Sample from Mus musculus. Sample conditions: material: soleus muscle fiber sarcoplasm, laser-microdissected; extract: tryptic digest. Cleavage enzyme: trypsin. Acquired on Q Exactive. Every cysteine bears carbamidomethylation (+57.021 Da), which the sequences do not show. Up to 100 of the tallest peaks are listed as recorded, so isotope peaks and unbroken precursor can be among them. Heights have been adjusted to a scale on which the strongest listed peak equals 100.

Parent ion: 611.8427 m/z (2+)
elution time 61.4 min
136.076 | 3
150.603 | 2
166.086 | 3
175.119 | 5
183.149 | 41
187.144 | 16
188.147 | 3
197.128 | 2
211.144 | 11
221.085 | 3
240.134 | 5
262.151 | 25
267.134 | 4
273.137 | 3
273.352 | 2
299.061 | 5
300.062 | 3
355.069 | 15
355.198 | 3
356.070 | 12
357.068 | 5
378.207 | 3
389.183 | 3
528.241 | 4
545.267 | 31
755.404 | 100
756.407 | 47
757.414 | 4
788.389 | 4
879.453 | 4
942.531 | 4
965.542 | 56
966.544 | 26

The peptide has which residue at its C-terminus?
R = arginine.

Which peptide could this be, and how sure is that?
ASVPIPIPADSR
Est. probability: 99%

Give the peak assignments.
175.119 [y1] | 262.151 [y2] | 545.267 [y5] | 755.404 [y7] | 378.207 [y7++] | 965.542 [y9] | 355.198 [b4] | 528.241 [y5-NH3] | 240.134 [b3-H2O] | 183.149 [int(PI-CO)] | 197.128 [int(VP)] | 211.144 [int(PI)] | 756.407 [y7 iso1] | 757.414 [y7 iso2] | 966.544 [y9 iso1]

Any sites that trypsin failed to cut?
No site was missed.

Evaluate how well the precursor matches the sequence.
Using the theoretical m/z of 611.8431, one obtains an error of -0.7 ppm.